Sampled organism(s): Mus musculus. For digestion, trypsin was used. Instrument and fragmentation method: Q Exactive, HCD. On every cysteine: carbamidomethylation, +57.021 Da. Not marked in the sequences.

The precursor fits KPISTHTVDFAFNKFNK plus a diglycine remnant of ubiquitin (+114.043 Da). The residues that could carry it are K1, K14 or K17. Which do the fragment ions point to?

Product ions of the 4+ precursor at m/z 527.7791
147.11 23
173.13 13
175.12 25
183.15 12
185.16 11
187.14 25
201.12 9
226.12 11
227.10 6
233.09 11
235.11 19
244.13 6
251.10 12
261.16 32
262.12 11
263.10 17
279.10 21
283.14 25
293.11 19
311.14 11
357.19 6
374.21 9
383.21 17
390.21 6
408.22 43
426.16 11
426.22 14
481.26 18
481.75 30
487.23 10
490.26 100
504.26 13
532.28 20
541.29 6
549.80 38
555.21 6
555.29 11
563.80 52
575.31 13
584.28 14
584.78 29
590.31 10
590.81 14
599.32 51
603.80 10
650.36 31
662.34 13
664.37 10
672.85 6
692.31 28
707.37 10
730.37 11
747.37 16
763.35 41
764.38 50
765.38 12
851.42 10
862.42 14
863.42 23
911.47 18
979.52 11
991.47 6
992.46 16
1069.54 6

The residue carrying it is K14: KPISTHTVDFAFNK(+114.04)FNK. Supporting ion data: y1 at 147.11 and y3 at 408.22. Fit: K14, not K17. Supporting ion data: b9^2 at 490.26, b10^2 at 563.80 and b11^2 at 599.32. Fit: K14, not K1.

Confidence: confident, 98%
Peak identities:
  147.11 y1
  173.13 int. IS-CO
  201.12 int. IS
  235.11 int. DF-CO
  244.13 y2-NH3
  261.16 y2
  262.12 int. FN
  263.10 int. DF
  357.19 int. NK(+114.04)
  374.21 b7-H2O^2
  383.21 b7^2
  390.21 y3-H2O
  408.22 y3
  481.26 b9-H2O^2
  481.75 b9-NH3^2
  490.26 b9^2
  504.26 int. FNK(+114.04)
  555.29 b10-NH3^2
  563.80 b10^2
  590.31 b11-H2O^2
  590.81 b11-NH3^2
  599.32 b11^2
  650.36 y4
  672.85 b12^2
  747.37 y5-NH3
  911.47 y6
  979.52 b9